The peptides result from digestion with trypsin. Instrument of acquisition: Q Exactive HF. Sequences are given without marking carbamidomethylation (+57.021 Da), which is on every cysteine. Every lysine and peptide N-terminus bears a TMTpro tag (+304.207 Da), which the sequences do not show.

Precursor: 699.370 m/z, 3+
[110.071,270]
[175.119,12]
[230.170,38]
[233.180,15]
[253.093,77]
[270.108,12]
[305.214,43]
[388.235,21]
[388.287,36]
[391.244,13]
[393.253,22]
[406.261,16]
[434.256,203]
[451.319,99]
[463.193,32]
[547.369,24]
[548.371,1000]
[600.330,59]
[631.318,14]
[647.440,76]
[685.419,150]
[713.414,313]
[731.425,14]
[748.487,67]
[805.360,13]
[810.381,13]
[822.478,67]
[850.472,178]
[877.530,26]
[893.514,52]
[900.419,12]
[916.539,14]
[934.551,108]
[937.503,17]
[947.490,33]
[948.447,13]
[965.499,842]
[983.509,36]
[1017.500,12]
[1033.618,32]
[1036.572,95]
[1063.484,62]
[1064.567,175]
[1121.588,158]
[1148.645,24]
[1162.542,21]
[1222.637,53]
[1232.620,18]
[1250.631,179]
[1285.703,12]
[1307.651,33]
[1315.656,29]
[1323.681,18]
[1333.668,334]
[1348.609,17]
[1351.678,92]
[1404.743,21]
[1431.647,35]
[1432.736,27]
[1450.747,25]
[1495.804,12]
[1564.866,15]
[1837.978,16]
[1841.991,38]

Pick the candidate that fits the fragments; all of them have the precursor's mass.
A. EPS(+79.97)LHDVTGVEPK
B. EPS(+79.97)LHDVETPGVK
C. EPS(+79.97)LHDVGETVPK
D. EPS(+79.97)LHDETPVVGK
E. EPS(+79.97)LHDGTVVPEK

The peptide is EPS(+79.97)LHDVGETVPK (C).

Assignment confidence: 0.99
Matched peaks:
imm. H: 110.07
internal HD: 253.09
cleaved tag: 305.21
a1: 406.26
b1: 434.26
y1: 451.32
y2: 548.37
b3-H3PO4: 600.33
y3: 647.44
b4-H3PO4: 713.41
y4: 748.49
b5-H3PO4: 850.47
y5: 877.53
y6-H2O: 916.54
y6: 934.55
b5: 948.45
b6-H3PO4: 965.50
y7: 1033.62
b6: 1063.48
b7-H3PO4: 1064.57
b8-H3PO4: 1121.59
y8: 1148.65
b7: 1162.54
b9-H3PO4: 1250.63
y9: 1285.70
b9: 1348.61
b10-H3PO4: 1351.68
b10-H2O: 1431.65
b11-H3PO4: 1450.75
y12-H3PO4: 1564.87